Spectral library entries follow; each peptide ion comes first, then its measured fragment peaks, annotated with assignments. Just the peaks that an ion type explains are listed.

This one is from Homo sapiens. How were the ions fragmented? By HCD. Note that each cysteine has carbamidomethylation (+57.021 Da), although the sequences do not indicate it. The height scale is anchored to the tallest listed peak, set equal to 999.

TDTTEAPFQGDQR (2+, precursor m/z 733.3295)
[847.406, 999] [y7]
[918.444, 424] [y8]
[303.178, 324] [y2]
[217.082, 170] [b2]
[1047.491, 137] [y9]
[475.227, 115] [y4]
[401.167, 101] [b4-H2O]
[185.092, 94] [int(TT-H2O)]
[1148.541, 94] [y10]
[601.247, 84] [b6-H2O]
[300.119, 83] [b3-H2O]
[530.213, 73] [b5-H2O]
[318.130, 62] [b3]
[603.286, 57] [y5]
[231.098, 56] [int(TE)]
[314.136, 50] [int(TTE-H2O)]
[830.388, 43] [y7-NH3]
[424.208, 43] [y7(2+)]
[619.260, 40] [b6]
[302.137, 38] [int(TEA)]
[175.120, 35] [y1]
[189.088, 23] [a2]
[750.357, 20] [y6]
[203.103, 19] [int(TT)]
[373.190, 18] [int(PFQ)]
[459.726, 18] [y8(2+)]
[548.223, 18] [b5]
[403.185, 18] [int(TTEA)]
[201.088, 17] [int(EA)]
[332.148, 17] [int(TTE)]
[1249.585, 16] [y11]
[286.153, 12] [y2-NH3]
Reliability: confident, 99%

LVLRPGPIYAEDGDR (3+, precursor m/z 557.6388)
[729.877, 999] [y13(2+)]
[662.279, 511] [y6]
[136.077, 459] [imm. Y]
[185.166, 448] [a2]
[347.170, 421] [y3]
[591.242, 378] [y5]
[846.562, 374] [b8]
[636.424, 354] [b6]
[825.343, 342] [y7]
[462.198, 276] [y4]
[175.120, 227] [y1]
[779.410, 223] [y14(2+)]
[367.243, 213] [b7(2+)]
[818.567, 187] [a8]
[213.161, 164] [b2]
[207.115, 89] [int(YA-CO)]
[482.349, 85] [b4]
[1009.625, 74] [b9]
[1189.557, 72] [y11]
[235.109, 66] [int(YA)]
[505.319, 66] [b9(2+)]
[423.785, 62] [b8(2+)]
[673.335, 62] [y12(2+)]
[573.232, 57] [y5-H2O]
[270.194, 47] [int(LR)]
[595.282, 44] [y11(2+)]
[155.083, 36] [int(PG)]
[201.089, 36] [int(AE)]
[733.478, 34] [b7]
[183.151, 31] [int(PI-CO)]
[981.635, 29] [a9]
[158.094, 29] [y1-NH3]
[173.094, 29] [int(AE-CO)]
[445.172, 29] [y4-NH3]
[720.872, 27] [y13-H2O(2+)]
[413.176, 26] [y7(2+)]
[938.438, 26] [y8]
[318.717, 25] [b6(2+)]
[211.145, 21] [int(PI)]
[369.265, 21] [int(VLR)]
[540.838, 21] [b10(2+)]
Reliability: confident, 99%